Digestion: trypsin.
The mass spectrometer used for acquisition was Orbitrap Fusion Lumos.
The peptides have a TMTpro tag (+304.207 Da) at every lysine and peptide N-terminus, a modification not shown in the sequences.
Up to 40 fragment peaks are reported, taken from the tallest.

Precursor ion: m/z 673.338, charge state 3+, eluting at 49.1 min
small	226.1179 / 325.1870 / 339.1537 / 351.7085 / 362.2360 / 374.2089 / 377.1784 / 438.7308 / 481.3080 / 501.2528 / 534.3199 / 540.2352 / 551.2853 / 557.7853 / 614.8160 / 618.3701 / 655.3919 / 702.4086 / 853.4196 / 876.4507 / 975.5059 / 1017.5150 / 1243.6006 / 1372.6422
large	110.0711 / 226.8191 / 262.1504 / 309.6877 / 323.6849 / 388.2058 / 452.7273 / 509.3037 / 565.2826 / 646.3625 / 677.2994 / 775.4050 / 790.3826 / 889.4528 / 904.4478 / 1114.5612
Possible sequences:
- GFHEEPQVLHYDSR - confident
Calculated mass: 2016.9978 Da | Intensity explained: 85% | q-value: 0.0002 | Neutral mass: 2016.992 Da
What each peak is:
- y2, 262.1504
- y9, 1114.5612
- b2, 509.3037
- b3^2, 323.6849
- b5^2, 452.7273
- b4^2, 388.2058
- y6, 790.3826
- y5, 677.2994
- immonium H, 110.0711
- b5, 904.4478
- b7^2, 565.2826
- y7, 889.4528
- b3, 646.3625
- b4, 775.4050
- int PQ, 226.1179
- b6^2, 501.2528
- y4, 540.2352
- b8^2, 614.8160
- y9^2, 557.7853
- a2, 481.3080
- int PQV, 325.1870
- y11, 1372.6422
- y10, 1243.6006
- a5, 876.4507
- y8, 1017.5150
- b1, 362.2360
- a3, 618.3701
- y5^2, 339.1537
- y3, 377.1784